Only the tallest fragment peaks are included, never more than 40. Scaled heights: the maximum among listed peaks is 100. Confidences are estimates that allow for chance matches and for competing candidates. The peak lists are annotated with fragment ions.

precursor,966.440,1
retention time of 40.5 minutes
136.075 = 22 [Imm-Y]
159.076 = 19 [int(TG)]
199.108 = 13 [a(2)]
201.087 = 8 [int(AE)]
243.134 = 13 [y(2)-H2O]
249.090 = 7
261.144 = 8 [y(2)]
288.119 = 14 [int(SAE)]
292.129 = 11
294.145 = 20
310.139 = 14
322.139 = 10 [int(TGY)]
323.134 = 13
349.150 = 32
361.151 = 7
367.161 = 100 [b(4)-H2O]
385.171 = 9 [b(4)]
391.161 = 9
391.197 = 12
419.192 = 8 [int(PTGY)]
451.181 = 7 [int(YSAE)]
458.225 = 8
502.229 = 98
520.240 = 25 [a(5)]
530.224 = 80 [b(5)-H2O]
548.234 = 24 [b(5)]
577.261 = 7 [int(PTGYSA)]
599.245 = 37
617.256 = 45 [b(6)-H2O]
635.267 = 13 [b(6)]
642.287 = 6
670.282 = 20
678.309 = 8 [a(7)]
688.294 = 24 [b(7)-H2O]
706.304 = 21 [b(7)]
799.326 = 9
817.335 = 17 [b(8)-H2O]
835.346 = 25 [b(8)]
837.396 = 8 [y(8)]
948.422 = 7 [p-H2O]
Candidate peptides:
#1 EPTGYSAEL: 99%
Modified residues: none; Formula: C42H63N9O17; Calculated mass: 965.4342 Da; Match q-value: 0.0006; Source protein: Ezrin (EZR, P15311); Position in protein: 495-503

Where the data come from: In terms of species, the sample is from Homo sapiens. The study tests how the acetonitrile concentration used to elute MHC class I ligands from C18 cartridges changes which ligands are recovered, including modified peptides and allele-specific ligands. Immunoprecipitated MHC eluates from one cell line lysate were split and eluted with 5%, 20%, 35%, 50% acetonitrile or a sequential mix. The data also support a new MHC class I ligand prediction algorithm. Sample conditions: strain: LP-1; material: cell line MHC class I immunopeptides; extract: sequential acetonitrile elution (mix). These are peptides measured without any protease digest. Measured on Q Exactive (HCD).